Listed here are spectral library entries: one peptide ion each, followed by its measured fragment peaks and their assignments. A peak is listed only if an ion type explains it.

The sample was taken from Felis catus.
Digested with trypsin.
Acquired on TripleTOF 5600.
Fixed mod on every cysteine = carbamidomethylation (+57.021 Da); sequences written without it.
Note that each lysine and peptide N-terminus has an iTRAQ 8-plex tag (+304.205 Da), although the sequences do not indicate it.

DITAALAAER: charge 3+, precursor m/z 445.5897
102.053/9 immonium E
112.085/6 immonium R-NH3
158.092/30 y1-NH3
175.118/68 y1
256.165/10 int(AAL)
287.135/18 y2-NH3
304.161/48 y2
358.172/6 y3-NH3
375.200/12 y3
420.237/100 b1
533.318/18 b2
559.321/23 y5
616.357/28 b3-H2O
630.354/17 y6
634.368/9 b3
701.395/11 y7
705.401/9 b4
Reliability: almost certain

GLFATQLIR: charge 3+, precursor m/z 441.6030
158.093/8 y1-NH3
175.119/28 y1
191.117/5 int(FA-CO)
212.102/3 int(TQ-H2O)
219.114/3 int(FA)
230.113/11 int(TQ)
271.179/11 y2-NH3
288.204/12 y2
301.151/3 int(ATQ)
305.211/8 whole tag
343.195/5 int(TQL)
362.233/100 b1
384.254/3 y3-NH3
401.289/18 y3
447.322/28 a2
475.315/43 b2
529.348/9 y4
594.388/8 a3
612.378/3 y5-H2O
622.387/10 b3
630.390/20 y5
683.431/6 y6-H2O
693.417/3 b4
701.427/20 y6
848.489/3 y7
Reliability: almost certain

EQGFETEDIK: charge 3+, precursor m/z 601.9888
102.056/5 immonium E
305.209/12 whole tag
434.250/52 b1
451.317/100 y1
534.325/5 a2
562.315/4 b2
564.399/24 y2
591.342/5 a3
619.333/5 b3
679.420/18 y3
766.414/19 b4
867.452/6 a5
895.438/16 b5
978.497/8 b6-H2O
1222.547/5 b8-H2O
1240.559/8 b8
Reliability: almost certain